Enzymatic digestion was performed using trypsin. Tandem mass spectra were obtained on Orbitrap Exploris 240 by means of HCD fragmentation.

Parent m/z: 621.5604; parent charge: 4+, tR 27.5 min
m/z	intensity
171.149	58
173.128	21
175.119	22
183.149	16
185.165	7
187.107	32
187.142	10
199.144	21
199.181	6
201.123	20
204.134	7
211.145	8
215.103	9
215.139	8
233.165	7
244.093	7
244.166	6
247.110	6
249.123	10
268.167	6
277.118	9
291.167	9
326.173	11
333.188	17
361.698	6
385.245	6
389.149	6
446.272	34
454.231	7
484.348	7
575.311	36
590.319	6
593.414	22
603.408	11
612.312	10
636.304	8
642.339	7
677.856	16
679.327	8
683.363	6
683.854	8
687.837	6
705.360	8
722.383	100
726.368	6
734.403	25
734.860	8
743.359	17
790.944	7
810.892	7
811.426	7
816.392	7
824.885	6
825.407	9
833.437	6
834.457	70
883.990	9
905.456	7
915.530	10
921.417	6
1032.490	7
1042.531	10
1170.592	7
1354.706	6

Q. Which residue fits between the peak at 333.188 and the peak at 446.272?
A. A difference of 113.084 is observed; it matches leucine or isoleucine (L/I), residue mass 113.084.

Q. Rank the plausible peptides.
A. DVC[Propionamide]DKGNTKPIDQYIFELSAR [99%]

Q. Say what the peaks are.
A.
- 175.119: y1
- 187.107: a2
- 215.103: b2
- 326.173: int PID
- 333.188: y3
- 361.698: y6^2
- 389.149: b3
- 446.272: y4
- 454.231: int PIDQ
- 575.311: y5
- 612.312: y10-H2O^2
- 677.856: y11^2
- 679.327: b12^2
- 705.360: y6-NH3
- 722.383: y6
- 726.368: y12^2
- 743.359: b13^2
- 824.885: b14^2
- 1032.490: b9
- 1354.706: y11

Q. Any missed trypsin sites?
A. 1, located after K5.